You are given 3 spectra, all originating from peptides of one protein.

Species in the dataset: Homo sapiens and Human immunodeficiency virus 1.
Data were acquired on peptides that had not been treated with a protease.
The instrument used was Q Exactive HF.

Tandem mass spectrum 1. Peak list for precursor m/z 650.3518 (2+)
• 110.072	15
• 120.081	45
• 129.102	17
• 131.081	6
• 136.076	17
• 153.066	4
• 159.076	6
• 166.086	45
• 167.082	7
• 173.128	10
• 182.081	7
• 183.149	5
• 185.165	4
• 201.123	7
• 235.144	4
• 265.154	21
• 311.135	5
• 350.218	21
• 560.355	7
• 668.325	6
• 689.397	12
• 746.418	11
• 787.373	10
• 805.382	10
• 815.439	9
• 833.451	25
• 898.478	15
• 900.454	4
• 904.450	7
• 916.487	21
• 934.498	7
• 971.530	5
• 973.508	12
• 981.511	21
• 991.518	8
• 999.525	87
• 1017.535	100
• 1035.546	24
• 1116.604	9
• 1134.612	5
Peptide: LVHPIEGSTTVF
Match probability: 99%
Fragment assignments: 166.086 = y(1)+ | 265.154 = y(2)+ | 350.218 = b(3)+ | 560.355 = b(5)+ | 689.397 = b(6)+ | 746.418 = b(7)+ | 833.451 = b(8)+ | 934.498 = b(9)+ | 1035.546 = b(10)+ | 1134.612 = b(11)+ | 815.439 = b(8)-H2O+ | 916.487 = b(9)-H2O+ | 1017.535 = b(10)-H2O+ | 1116.604 = b(11)-H2O+ | 185.165 = a(2)+ | 173.128 = internal TV-CO | 201.123 = internal TV | 110.072 = immonium H | 120.081 = immonium F

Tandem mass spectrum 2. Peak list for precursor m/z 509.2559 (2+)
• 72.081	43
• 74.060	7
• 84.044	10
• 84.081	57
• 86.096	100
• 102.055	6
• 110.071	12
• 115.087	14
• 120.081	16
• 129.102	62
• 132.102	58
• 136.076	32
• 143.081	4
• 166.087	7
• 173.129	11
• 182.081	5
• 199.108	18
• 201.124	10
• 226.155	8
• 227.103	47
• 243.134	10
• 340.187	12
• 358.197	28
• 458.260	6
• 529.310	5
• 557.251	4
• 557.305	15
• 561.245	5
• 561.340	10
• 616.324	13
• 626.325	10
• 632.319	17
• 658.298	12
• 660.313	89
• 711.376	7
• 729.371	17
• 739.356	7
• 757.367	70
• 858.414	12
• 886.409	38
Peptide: VTREACPEL
Match probability: 98%
Fragment assignments: 132.102 = y(1)+ | 358.197 = y(3)+ | 201.124 = b(2)+ | 557.305 = b(5)+ | 660.313 = b(6)+ | 757.367 = b(7)+ | 886.409 = b(8)+ | 243.134 = y(2)-H2O+ | 340.187 = y(3)-H2O+ | 739.356 = b(7)-H2O+ | 173.129 = a(2)+ | 529.310 = a(5)+ | 632.319 = a(6)+ | 729.371 = a(7)+ | 858.414 = a(8)+ | 199.108 = internal PE-CO | 227.103 = internal PE | 72.081 = immonium V | 74.060 = immonium T | 84.044 = immonium E-H2O | 86.096 = immonium L/I | 102.055 = immonium E

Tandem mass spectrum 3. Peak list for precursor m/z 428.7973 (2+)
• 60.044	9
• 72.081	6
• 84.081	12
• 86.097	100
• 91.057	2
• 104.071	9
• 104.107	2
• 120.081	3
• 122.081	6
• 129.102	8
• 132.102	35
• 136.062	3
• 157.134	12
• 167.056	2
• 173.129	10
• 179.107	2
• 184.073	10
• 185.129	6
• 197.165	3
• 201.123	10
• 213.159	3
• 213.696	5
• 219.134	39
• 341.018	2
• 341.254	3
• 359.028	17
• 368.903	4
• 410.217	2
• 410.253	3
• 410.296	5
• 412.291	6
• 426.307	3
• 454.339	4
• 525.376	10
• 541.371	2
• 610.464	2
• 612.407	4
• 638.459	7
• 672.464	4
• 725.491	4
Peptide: LAKVLLSL
Match probability: 98%
Fragment assignments: 132.102 = y(1)+ | 219.134 = y(2)+ | 672.464 = y(6)+ | 185.129 = b(2)+ | 412.291 = b(4)+ | 525.376 = b(5)+ | 638.459 = b(6)+ | 725.491 = b(7)+ | 201.123 = y(2)-H2O+ | 157.134 = a(2)+ | 610.464 = a(6)+ | 213.159 = internal VL | 341.254 = internal KVL | 454.339 = internal KVLL | 60.044 = immonium S | 72.081 = immonium V | 84.081 = immonium K-NH3 | 86.097 = immonium L/I

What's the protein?
Fatty acid synthase (FASN, P49327, Homo sapiens).